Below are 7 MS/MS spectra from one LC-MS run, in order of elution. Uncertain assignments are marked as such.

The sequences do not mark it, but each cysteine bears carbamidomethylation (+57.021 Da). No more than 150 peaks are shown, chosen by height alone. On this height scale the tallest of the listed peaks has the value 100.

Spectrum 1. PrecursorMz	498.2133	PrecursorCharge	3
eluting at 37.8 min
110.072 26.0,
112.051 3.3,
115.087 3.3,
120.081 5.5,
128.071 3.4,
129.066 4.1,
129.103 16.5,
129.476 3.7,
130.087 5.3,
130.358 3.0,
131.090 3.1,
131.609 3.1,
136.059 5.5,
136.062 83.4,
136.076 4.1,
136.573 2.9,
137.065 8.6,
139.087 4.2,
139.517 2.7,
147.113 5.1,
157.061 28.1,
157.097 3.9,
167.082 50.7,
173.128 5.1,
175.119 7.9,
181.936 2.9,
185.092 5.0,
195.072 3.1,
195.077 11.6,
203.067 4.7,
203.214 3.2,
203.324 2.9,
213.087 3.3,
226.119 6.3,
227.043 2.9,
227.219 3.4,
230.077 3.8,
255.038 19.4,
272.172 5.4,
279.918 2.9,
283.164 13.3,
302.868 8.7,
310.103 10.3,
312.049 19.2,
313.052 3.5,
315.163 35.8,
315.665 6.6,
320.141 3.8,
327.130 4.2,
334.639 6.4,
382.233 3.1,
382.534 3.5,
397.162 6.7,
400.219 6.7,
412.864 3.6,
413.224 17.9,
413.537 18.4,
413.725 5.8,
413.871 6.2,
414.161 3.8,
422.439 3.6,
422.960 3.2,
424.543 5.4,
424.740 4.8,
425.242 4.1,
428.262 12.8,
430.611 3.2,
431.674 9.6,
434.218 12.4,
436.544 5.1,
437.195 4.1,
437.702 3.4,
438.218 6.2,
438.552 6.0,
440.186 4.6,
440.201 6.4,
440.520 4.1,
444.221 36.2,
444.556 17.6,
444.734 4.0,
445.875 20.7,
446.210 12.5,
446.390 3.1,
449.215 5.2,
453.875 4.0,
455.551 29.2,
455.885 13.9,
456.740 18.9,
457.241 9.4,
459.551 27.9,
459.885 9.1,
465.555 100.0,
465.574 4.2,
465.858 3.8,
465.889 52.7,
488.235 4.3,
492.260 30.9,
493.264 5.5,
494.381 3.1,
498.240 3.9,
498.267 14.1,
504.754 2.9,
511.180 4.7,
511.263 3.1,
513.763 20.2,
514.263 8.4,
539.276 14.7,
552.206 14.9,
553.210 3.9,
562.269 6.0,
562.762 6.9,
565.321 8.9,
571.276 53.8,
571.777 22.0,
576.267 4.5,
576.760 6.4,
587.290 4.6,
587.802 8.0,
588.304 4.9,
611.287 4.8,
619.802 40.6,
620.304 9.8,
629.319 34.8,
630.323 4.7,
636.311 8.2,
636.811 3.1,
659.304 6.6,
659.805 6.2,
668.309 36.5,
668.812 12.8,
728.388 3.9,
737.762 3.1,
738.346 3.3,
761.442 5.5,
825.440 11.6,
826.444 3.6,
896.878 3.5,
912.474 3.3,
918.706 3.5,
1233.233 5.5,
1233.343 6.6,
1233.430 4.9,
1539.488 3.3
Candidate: SS(+79.97)PDNSPVHGM(+15.99)LR (confidence 55%); alternatively S(+79.97)SPDNSPVHGM(+15.99)LR (confidence 45%)
Localization is not certain.
Matched peaks (top candidate): p-H3PO4^3 465.555 | y10^2 571.276 | p-H3PO4^3 13C 465.889 | y11^2 619.802 | y5^2 315.163 | y5 629.319 | y4 492.260 | b2-H3PO4 157.061 | imm(H) 110.072 | y10^2 13C 571.777 | y9^2 513.763 | b2 255.038 | y8^2 456.740 | y11^3 413.537 | y7^2 413.224 | y10-CH4SO^2 539.276 | y5-CH4SO^2 283.164 | y4-CH4SO 428.262 | y7 825.440 | y11^2 13C 620.304 | y8^2 13C 457.241 | y5-CH4SO 565.321 | y9^2 13C 514.263 | y11-CH4SO^2 587.802 | y1 175.119 | y10-NH3^2 562.762 | y5^2 13C 315.665 | y11^3 13C 413.871 | y10-H2O^2 562.269 | y7^2 13C 413.725 | y7-CH4SO 761.442 | y4 13C 493.264 | y11-CH4SO^2 13C 588.304 | y11-NH3^2 611.287 | y8-CH4SO^2 424.740 | y5 13C 630.323 | internal-PDN 327.130 | y8-CH4SO^2 13C 425.242 | y6 728.388 | internal-PDNS 414.161 | y7 13C 826.444 | y8 912.474 | a2 227.043 | y9-H2O^2 504.754

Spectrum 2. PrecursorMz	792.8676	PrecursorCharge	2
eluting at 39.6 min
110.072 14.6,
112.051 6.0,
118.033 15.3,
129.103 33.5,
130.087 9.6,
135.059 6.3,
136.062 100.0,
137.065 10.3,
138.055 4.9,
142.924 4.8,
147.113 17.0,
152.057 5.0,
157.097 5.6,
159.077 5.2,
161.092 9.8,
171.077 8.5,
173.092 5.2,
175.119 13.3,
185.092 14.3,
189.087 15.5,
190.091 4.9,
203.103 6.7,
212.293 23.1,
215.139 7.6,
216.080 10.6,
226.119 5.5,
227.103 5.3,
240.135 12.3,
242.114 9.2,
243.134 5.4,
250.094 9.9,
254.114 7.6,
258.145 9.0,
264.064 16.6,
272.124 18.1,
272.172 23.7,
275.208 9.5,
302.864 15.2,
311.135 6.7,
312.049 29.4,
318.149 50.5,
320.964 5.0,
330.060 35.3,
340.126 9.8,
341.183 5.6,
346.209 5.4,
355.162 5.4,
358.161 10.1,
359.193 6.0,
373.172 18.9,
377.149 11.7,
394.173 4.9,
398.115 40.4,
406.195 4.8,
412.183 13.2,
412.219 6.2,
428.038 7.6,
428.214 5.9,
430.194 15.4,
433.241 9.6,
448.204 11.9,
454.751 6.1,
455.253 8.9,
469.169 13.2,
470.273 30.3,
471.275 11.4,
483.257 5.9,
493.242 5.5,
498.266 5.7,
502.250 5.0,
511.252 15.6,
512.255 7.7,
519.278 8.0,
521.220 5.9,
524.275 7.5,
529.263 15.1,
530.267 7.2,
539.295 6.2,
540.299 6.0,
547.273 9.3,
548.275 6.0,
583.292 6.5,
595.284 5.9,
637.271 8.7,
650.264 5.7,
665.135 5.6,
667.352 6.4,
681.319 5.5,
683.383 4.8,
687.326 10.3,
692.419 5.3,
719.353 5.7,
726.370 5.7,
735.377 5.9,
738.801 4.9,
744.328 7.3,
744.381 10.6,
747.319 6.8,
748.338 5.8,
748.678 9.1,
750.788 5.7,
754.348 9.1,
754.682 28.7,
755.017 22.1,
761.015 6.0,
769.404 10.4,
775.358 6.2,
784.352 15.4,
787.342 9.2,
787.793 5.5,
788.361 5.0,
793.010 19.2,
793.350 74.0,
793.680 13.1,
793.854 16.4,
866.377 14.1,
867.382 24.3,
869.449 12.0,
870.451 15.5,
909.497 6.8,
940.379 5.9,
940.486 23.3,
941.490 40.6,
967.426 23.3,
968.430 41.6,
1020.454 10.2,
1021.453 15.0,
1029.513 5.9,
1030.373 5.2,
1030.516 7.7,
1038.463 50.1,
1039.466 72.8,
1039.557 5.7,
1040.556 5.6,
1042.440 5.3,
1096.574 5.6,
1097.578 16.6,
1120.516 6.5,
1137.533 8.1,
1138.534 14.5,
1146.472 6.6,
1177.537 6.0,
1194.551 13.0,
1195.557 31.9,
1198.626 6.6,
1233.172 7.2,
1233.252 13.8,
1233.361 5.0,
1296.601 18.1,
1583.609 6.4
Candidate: TSTTGVATTQS(+79.97)PTPR (confidence 95%)
Matched peaks: y9 1038.463 | y4 470.273 | y2 272.172 | y9-H3PO4 940.486 | y8 967.426 | b4-H2O 373.172 | b3-H2O 272.124 | b2 189.087 | b5-H2O 430.194 | p-NH3^2 784.352 | b6-H2O 529.263 | y7 866.377 | y1 175.119 | y11 1194.551 | internal-TGV-H2O 240.135 | y8-H3PO4 869.449 | b5 448.204 | y4 13C 471.275 | y9-H2O 1020.454 | a2 161.092 | b6 547.273 | internal-TGV 258.145 | y5 637.271 | b2-H2O 171.077 | y10 1137.533 | a6 519.278 | b6-H2O 13C 530.267 | y6-H2O 747.319 | y6-H3PO4 667.352 | y5-H3PO4 539.295 | b6 13C 548.275 | internal-TTGV 359.193 | y10-H3PO4 1039.557 | b8 719.353 | y11-H3PO4 1096.574 | y10-H3PO4 13C 1040.556 | b2 13C 190.091

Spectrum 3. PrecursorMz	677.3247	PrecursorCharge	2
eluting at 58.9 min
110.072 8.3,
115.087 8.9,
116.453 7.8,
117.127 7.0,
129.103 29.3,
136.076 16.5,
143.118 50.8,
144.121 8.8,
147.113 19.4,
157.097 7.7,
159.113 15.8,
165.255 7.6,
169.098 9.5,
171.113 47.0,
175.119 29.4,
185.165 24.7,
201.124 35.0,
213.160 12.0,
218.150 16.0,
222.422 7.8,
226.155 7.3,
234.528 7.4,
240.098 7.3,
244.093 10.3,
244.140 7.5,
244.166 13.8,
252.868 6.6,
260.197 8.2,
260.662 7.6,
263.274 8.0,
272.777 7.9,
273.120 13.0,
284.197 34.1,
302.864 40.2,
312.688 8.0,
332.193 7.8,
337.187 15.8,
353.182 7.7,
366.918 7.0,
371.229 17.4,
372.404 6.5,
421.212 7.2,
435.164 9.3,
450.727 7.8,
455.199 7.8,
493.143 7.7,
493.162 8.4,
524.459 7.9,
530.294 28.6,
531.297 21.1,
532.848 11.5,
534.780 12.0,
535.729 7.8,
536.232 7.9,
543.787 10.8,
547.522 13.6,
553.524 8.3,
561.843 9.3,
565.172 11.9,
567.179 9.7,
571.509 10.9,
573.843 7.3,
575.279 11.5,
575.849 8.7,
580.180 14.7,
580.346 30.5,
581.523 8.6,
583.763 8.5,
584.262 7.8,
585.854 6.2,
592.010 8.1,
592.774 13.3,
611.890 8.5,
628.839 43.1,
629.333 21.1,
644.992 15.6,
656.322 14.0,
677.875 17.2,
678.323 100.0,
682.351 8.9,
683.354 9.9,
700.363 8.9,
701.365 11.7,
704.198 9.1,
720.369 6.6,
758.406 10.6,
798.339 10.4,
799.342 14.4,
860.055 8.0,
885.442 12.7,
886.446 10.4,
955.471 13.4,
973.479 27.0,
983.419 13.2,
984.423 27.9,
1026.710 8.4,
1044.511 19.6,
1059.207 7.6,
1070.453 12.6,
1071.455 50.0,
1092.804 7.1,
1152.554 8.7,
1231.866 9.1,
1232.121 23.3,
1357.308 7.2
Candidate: GLLSGQTS(+79.97)PTNAK (confidence 75%); alternatively GLLSGQT(+79.97)SPTNAK (confidence 25%)
Localization is not certain.
Matched peaks (top candidate): a2 143.118 | b2 171.113 | y2-NH3 201.124 | b3 284.197 | y1-H2O 129.103 | y5 530.294 | y5 13C 531.297 | y1 147.113 | b4 371.229 | y2 218.150 | y9 983.419 | internal-SGQ 273.120 | y9-H3PO4 885.442 | y10 1070.453 | y7 798.339 | y9-H3PO4 13C 886.446 | y7-H3PO4 700.363 | a2 13C 144.121 | y11-NH3^2 583.763 | y10^2 13C 536.232 | y10^2 535.729 | y11-NH3^2 13C 584.262 | y3 332.193

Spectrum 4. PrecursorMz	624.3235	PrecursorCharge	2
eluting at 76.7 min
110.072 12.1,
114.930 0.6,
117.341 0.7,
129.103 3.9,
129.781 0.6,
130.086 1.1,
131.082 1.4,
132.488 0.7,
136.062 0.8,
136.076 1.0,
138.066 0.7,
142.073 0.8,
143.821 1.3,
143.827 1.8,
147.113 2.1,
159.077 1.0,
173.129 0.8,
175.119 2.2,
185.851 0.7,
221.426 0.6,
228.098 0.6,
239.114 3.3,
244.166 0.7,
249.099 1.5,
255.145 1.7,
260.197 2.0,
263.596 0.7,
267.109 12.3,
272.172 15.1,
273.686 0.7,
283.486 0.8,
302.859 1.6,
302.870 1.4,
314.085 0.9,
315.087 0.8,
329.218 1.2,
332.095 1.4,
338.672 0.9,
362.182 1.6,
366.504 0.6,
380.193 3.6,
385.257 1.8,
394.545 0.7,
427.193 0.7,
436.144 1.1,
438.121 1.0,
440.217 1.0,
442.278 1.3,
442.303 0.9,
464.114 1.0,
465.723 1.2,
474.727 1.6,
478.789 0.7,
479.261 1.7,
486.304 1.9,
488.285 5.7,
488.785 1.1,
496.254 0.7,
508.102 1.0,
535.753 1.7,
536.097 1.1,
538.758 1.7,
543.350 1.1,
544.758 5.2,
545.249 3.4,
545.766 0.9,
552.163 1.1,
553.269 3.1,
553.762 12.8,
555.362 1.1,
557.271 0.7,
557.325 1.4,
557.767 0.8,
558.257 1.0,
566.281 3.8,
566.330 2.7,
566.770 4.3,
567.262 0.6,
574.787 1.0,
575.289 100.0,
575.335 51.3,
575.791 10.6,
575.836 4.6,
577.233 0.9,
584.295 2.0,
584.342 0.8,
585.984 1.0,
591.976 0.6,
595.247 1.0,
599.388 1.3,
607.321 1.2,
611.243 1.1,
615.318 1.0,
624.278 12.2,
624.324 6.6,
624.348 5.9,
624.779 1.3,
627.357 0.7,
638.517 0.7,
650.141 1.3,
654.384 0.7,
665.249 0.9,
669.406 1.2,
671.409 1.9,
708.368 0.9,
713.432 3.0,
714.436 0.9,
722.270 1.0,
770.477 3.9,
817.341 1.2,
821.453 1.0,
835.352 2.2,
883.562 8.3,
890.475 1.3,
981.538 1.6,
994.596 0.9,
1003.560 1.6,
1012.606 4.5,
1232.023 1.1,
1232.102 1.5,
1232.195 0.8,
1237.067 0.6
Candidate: HEIVQTLS(+79.97)LK (confidence 70%); alternatively HEIVQT(+79.97)LSLK (confidence 30%)
Localization is not certain.
Matched peaks (top candidate): p-H3PO4^2 575.335 | b2 267.109 | imm(H) 110.072 | y8-H3PO4 883.562 | p^2 624.324 | p-H3PO4^2 13C 575.836 | y9-H3PO4 1012.606 | y7-H3PO4 770.477 | y1-H2O 129.103 | b3 380.193 | a2 239.114 | y1 147.113 | y2 260.197 | y6-H3PO4 671.409 | b4 479.261 | b3-H2O 362.182 | b9-H3PO4 1003.560 | y8 981.538 | b2-H2O 249.099 | b8-H3PO4 890.475 | b5 607.321 | y3-H3PO4 329.218 | y1-NH3 130.086 | y5-H3PO4 543.350 | b7 821.453 | p-H2O^2 615.318 | b6 708.368 | y4-H3PO4 442.303 | y3 427.193

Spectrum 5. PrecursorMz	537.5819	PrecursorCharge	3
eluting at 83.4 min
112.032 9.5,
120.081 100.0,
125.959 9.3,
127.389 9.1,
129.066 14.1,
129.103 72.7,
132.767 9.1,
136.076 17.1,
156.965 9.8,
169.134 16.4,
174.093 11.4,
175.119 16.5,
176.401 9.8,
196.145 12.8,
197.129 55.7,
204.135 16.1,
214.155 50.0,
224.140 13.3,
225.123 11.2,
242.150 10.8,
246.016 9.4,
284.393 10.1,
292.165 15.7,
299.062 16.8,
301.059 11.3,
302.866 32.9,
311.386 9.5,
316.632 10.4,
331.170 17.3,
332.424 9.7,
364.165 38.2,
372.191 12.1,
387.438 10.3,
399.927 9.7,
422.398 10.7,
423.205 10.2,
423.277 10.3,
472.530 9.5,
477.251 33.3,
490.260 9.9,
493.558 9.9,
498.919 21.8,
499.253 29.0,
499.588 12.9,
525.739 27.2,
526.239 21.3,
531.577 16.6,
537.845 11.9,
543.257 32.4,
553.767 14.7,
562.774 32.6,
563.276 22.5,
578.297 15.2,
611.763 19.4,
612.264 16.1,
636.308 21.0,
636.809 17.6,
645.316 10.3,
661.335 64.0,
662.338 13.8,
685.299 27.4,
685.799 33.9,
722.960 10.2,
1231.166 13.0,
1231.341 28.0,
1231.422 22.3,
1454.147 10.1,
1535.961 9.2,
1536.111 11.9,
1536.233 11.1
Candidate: QIFGDYKT(+79.97)TICGK (confidence 90%); alternatively QIFGDYKTT(+79.97)ICGK (confidence 5%)
Localization is not certain.
Matched peaks (top candidate): imm(F) 120.081 | y1-H2O 129.103 | y6-H3PO4 661.335 | a2 214.155 | y3 364.165 | y11^2 13C 685.799 | y4 477.251 | y10-H3PO4^2 562.774 | b5-H2O 543.257 | y11^2 685.299 | y8^2 525.739 | y10-H3PO4^2 13C 563.276 | y8^2 13C 526.239 | y11-H3PO4^2 636.308 | y10^2 611.763 | y11-H3PO4^2 13C 636.809 | y6-H3PO4^2 331.170 | imm(Y) 136.076 | p-H2O^3 531.577 | y10^2 13C 612.264 | y2 204.135 | internal-YK 292.165 | y5 578.297 | y6-H3PO4 13C 662.338 | b2-H2O 224.140 | b3-NH3 372.191 | b2-NH3 225.123 | b2 242.150

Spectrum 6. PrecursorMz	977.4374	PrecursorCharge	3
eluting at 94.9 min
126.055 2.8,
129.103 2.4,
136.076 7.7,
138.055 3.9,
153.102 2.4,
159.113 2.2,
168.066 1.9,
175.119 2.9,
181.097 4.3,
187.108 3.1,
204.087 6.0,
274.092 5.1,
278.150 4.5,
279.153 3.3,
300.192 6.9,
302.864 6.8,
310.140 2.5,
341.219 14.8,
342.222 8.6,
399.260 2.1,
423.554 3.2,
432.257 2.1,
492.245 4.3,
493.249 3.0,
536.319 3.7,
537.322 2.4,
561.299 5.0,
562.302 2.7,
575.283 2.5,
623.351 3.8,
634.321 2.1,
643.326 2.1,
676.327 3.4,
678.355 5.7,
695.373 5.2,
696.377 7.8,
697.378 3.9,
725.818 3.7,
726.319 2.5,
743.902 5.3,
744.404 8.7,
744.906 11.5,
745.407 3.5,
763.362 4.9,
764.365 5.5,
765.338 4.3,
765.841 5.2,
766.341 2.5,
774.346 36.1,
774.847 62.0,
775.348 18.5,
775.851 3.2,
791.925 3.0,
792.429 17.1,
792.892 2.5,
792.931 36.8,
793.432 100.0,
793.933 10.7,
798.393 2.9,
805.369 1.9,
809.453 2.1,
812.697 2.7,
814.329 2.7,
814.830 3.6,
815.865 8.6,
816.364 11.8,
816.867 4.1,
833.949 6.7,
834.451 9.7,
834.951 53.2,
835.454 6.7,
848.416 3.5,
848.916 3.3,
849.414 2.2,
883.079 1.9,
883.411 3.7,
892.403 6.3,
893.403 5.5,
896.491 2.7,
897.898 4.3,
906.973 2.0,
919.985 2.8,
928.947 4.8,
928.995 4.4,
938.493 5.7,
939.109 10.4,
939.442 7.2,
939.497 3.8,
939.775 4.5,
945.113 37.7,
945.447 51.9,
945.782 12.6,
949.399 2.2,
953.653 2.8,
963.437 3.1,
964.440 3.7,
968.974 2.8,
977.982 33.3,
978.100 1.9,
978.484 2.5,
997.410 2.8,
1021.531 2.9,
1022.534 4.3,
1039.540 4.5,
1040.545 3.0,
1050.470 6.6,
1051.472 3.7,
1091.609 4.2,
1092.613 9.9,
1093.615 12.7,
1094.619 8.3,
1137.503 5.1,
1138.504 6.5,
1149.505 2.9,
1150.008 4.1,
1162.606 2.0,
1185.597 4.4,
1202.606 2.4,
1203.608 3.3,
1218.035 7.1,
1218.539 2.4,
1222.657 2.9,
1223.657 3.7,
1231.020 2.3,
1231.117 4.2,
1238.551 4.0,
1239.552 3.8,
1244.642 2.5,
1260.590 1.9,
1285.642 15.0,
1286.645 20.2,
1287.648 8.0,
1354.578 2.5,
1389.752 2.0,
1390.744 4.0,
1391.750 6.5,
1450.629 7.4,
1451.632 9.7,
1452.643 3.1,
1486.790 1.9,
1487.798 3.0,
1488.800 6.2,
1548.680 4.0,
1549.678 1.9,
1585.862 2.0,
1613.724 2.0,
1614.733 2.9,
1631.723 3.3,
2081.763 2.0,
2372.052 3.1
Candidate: SVLVHSSVETYT(+79.97)PPDTSSASEDEGSLR (confidence 98%)
Matched peaks: y15^2 13C 774.847 | y15^2 774.346 | b12-H3PO4 13C 1286.645 | y15^2 13C2 775.348 | b12-H3PO4 1285.642 | y16-H3PO4^2 13C 816.364 | y14 13C 1451.632 | y16-H3PO4^2 815.865 | b12-H3PO4 13C2 1287.648 | imm(Y) 136.076 | y14 1450.629 | b3 300.192 | y10 1050.470 | y11 13C 1138.504 | y8 892.403 | b9 938.493 | y8 13C 893.403 | y15-H2O^2 13C 765.841 | y11 1137.503 | y5 561.299 | b10 1039.540 | y15-H2O^2 765.338 | y16-H3PO4^2 13C2 816.867 | y12 1238.551 | y12 13C 1239.552 | b9 13C 939.497 | b6 623.351 | y14^2 725.818 | y10 13C 1051.472 | b5 536.319 | y9 13C 964.440 | b16-H3PO4^2 848.416 | y6 676.327 | b16-H3PO4^2 13C 848.916 | b11 13C 1203.608 | y15^2 13C3 775.851 | b2 187.108 | y9 963.437 | y14 13C2 1452.643 | b10 13C 1040.545 | y1 175.119 | b10-H2O 1021.531 | y5 13C 562.302 | y14^2 13C 726.319 | y15-H2O^2 13C2 766.341 | b11 1202.606 | b5 13C 537.322 | a2 159.113 | b16-H3PO4^2 13C2 849.414 | b12-H3PO4^2 643.326 | b4 399.260 | b8 809.453 | y4 432.257 | y7 805.369

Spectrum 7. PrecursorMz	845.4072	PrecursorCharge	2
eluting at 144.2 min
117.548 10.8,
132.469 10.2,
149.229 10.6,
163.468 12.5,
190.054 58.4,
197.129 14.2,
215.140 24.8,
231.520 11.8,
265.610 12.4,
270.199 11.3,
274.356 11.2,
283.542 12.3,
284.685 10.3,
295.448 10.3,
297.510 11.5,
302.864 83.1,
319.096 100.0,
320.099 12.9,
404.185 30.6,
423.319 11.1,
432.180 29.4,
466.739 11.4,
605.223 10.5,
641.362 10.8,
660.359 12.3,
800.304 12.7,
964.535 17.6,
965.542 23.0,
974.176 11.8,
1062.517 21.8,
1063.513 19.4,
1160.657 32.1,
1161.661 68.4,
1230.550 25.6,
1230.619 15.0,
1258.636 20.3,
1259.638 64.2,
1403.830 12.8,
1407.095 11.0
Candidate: (+42.01)-M(+15.99)EIPVPVQPS(+79.97)WLR (confidence 90%)
Matched peaks: b2 319.096 | b1 190.054 | y10-H3PO4 1160.657 | a3 404.185 | b3 432.180 | y8 1062.517 | y10 1258.636 | y8 13C 1063.513 | y8-H3PO4 964.535 | b2 13C 320.099

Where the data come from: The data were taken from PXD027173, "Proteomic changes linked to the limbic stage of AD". The sample comes from Homo sapiens. Recorded for this sample: material: brain tissue, entorhinal cortex; clinical group: Alzheimer's disease (Braak stage III-IV); extract: Fe(III)-IMAC phosphopeptide enrichment. Digestion of the proteins employed trypsin. Mass spectrometer: Q Exactive HF. Fragmentation method: HCD.